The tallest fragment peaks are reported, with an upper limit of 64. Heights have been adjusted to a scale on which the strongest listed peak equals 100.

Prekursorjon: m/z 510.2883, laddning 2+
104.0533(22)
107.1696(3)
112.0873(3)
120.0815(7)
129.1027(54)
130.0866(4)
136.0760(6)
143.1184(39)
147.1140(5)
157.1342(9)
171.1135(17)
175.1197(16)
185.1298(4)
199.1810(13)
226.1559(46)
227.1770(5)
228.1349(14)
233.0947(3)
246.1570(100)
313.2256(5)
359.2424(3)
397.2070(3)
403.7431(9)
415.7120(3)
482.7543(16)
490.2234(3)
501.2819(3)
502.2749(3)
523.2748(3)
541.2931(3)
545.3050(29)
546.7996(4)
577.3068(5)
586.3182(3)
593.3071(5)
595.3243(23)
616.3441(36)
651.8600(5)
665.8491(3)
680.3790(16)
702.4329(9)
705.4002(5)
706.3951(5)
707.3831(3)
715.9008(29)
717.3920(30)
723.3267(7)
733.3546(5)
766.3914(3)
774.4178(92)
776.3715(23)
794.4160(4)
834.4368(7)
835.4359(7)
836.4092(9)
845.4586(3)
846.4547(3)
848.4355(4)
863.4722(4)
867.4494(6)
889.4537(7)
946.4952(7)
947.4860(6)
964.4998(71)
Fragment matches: 175.1197 y1 +R, 246.1570 y2 +A, 490.2234 y4 +ED, 397.2070 y6^2 +FR, 227.1770 b2 +II, 774.4178 b6, 845.4586 b7 +A, 776.3715 y6-NH3, 889.4537 y7-NH3, 199.1810 a2, 501.2819 precursor-H2O^2, 112.0873 immonium R-NH3, 120.0815 immonium F
Best match: IIFREDAR
Posterior probability: 0.90
Explained intensity: 31%; Backbone bonds with an ion: 4 of 7; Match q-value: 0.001; Precursor neutral mass: 1018.562 Da; Stretches of unproven order: F3-R4, E5-D6

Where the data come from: Sample species: Desulfofundulus sp. TPOSR. Sample conditions: strain: TPOSR (DSM 110707); genome: GCF_011393055.1; material: cells; treatment: lactate (20 mM) as electron donor; time: mid-exponential phase. The proteins underwent trypsin digestion. The spectra come from Orbitrap Exploris 480, and fragmentation was by HCD.